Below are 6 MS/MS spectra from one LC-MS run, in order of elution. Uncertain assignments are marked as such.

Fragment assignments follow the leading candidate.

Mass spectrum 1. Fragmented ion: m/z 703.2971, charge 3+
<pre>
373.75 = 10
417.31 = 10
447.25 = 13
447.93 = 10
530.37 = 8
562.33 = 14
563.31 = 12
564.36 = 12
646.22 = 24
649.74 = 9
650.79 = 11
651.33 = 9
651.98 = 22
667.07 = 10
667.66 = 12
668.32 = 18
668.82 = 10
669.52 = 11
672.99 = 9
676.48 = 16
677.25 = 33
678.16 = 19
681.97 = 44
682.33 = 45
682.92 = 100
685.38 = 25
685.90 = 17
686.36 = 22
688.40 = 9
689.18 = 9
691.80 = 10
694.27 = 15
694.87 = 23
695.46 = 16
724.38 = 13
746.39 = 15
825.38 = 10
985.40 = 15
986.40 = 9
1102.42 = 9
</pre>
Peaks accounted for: 417.31 [y4] | 724.38 [y6 +C(+57.02)F] | 825.38 [y7 +T] | 985.40 [y8 +C(+57.02)] | 650.79 [y16^3] | 746.39 [b6] | 373.75 [b6^2] | 447.25 [b7^2 +M(+15.99)] | 691.80 [b11^2] | 682.92 [b11-H2O^2] | 986.40 [y8 13C]
Interpretation: RHEEGHM(+15.99)LN(+0.98)C(+57.02)TC(+57.02)FGQGR picked at isotope +2
Reliability: 0.80

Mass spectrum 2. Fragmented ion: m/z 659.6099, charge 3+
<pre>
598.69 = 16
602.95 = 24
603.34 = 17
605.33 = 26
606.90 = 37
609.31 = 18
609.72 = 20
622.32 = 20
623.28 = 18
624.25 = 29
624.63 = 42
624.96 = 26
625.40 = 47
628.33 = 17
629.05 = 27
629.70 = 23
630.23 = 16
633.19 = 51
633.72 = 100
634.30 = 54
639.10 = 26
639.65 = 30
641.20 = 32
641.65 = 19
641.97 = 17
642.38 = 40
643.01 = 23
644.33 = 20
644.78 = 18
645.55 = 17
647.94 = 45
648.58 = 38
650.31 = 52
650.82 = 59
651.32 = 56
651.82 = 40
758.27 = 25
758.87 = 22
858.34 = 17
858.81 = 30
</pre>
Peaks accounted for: 622.32 [y10^2] | 650.82 [y11^2 +G] | 858.81 [y15^2] | 758.27 [y13^2 or y7-NH3]
Interpretation: FNAESQGC(+57.02)NH(+57.02)EEDAGVR
Reliability: 0.15
Competing matches: FNAESQGC(+57.02)NHE(+57.02)EDAGVR - 0.10; FNAESQGC(+57.02)NHEED(+57.02)AGVR - 0.10; FNAESQGC(+57.02)NHEE(+57.02)DAGVR - 0.05
Positional isomers that this scan does not fully resolve.

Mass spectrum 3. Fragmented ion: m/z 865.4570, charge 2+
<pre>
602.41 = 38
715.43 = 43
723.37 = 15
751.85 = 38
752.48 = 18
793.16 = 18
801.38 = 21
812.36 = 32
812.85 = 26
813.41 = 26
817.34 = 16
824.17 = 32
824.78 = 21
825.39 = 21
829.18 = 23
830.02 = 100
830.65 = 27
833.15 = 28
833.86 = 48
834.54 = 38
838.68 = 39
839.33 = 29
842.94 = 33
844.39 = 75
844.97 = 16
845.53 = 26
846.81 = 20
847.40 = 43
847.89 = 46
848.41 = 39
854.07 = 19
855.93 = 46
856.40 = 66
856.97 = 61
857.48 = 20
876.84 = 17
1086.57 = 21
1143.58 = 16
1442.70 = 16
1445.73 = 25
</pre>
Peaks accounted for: 602.41 [y5] | 715.43 [y6 +L] | 844.39 [y7 +E] | 1086.57 [y9 +NK] | 751.85 [y12^2 +TEE(+57.02)] | 801.38 [y13^2 +V] | 1442.70 [b12] | 856.40 [precursor-H2O^2]
Interpretation: KVTEE(+57.02)NKELANELR
Reliability: 0.10
Competing matches: KVTEENK(+57.02)ELANELR - 0.10; KVTE(+57.02)ENKELANELR - 0.10
Positional isomers that this scan does not fully resolve.

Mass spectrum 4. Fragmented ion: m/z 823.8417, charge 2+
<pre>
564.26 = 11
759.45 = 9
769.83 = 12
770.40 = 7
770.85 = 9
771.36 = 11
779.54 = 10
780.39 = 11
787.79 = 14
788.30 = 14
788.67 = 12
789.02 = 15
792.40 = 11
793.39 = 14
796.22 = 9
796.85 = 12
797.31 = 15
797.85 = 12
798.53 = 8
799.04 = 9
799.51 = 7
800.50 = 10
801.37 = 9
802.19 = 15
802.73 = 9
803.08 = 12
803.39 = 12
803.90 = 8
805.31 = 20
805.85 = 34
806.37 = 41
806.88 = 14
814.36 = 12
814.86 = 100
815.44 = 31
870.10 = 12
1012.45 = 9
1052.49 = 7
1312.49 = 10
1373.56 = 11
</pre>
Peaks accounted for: 564.26 [y5] | 792.40 [y7 +EV] | 1012.45 [y9 +GY] | 1373.56 [y12 +C(+57.02)NS] | 814.86 [precursor-H2O^2]
Interpretation: C(+57.02)IC(+57.02)NSGYEVD(+57.02)STGK
Reliability: 0.35

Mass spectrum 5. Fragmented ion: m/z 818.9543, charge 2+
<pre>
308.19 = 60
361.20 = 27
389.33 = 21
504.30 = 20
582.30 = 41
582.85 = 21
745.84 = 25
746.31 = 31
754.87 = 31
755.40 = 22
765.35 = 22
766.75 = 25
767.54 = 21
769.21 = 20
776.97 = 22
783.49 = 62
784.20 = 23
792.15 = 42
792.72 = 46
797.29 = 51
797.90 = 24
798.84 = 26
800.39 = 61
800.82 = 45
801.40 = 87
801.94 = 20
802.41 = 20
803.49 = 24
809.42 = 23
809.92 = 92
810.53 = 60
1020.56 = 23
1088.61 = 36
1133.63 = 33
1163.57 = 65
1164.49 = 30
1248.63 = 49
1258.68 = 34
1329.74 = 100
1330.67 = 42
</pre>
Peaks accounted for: 389.33 [y3 +KNK] | 504.30 [y4 +D] | 1088.61 [y10] | 1258.68 [y12 +GL] | 1329.74 [y13 +A] | 308.19 [b2 +H(+57.02)L] | 1020.56 [b10] | 1133.63 [b11 +I] | 1248.63 [b12 +D] | 745.84 [b14^2 +KN] | 361.20 [b3-H2O] | 809.92 [precursor-H2O^2] | 1330.67 [y13 13C]
Interpretation: H(+57.02)LAGLGLTEAIDKNK
Reliability: 0.55
Competing matches: (+57.02)-HLAGLGLTEAIDKNK - 0.15
Positional isomers that this scan does not fully resolve.

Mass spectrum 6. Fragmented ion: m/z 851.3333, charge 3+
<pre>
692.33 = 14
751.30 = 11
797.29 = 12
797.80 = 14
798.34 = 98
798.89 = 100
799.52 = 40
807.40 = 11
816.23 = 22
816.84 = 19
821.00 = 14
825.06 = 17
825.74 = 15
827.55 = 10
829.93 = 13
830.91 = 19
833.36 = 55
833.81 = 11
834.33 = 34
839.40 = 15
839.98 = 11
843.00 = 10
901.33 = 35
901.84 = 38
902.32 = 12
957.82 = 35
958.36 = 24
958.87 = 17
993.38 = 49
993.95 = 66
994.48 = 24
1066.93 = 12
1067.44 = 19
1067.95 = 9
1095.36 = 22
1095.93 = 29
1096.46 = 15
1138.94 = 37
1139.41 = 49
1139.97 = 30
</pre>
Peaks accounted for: no ion series assigned
Interpretation: no confident match

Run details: In terms of species, the sample is from Homo sapiens. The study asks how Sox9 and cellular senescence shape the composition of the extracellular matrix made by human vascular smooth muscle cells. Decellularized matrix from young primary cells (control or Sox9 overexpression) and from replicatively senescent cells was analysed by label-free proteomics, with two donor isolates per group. Sample conditions: strain: primary aortic vascular smooth muscle cells; material: decellularized extracellular matrix; genotype: control; cell state: replicatively senescent (late passage). Digestion: trypsin. Data acquired on Orbitrap Fusion Lumos. Low-resolution MS/MS; allow 0.5 m/z on fragment masses.